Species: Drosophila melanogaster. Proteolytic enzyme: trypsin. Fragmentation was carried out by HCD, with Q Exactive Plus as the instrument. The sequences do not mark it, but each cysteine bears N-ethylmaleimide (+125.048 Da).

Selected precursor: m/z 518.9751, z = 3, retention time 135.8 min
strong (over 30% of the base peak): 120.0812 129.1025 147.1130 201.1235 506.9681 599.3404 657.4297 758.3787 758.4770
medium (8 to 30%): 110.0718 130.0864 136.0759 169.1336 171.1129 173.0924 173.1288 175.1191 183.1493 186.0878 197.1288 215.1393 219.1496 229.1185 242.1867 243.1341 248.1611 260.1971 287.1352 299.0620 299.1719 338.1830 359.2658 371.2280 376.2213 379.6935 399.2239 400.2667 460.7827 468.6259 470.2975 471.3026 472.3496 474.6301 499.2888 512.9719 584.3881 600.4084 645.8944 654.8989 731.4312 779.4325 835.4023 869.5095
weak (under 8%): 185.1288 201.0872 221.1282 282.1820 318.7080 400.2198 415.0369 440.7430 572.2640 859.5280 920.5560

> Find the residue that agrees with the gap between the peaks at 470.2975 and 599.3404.
Peak-to-peak difference 129.0429; matches glutamate (E), residue mass 129.0426.

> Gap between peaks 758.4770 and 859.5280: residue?
The match is threonine (T): gap 101.0510, residue mass 101.0477.

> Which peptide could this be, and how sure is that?
DIKIEPTTGQIVLK (0.99)

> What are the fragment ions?
129.1025: y1-H2O | 130.0864: y1-NH3 | 147.1130: y1 | 186.0878: internal GQ | 201.1235: a2 | 215.1393: internal IE-CO | 229.1185: b2 | 242.1867: y2-H2O | 243.1341: internal IE | 260.1971: y2 | 287.1352: internal TGQ | 299.1719: internal GQI | 359.2658: y3 | 371.2280: y7-NH3^2 | 399.2239: b7^2 | 400.2198: internal TGQI | 440.7430: b8-H2O^2 | 470.2975: b4 | 472.3496: y4 | 512.9719: prec-H2O^3 | 599.3404: b5 | 600.4084: y5 | 654.8989: y12-H2O^2 | 657.4297: y6 | 758.4770: y7 | 779.4325: b7-H2O | 859.5280: y8

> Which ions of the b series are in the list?
b2, b4, b5 and b7.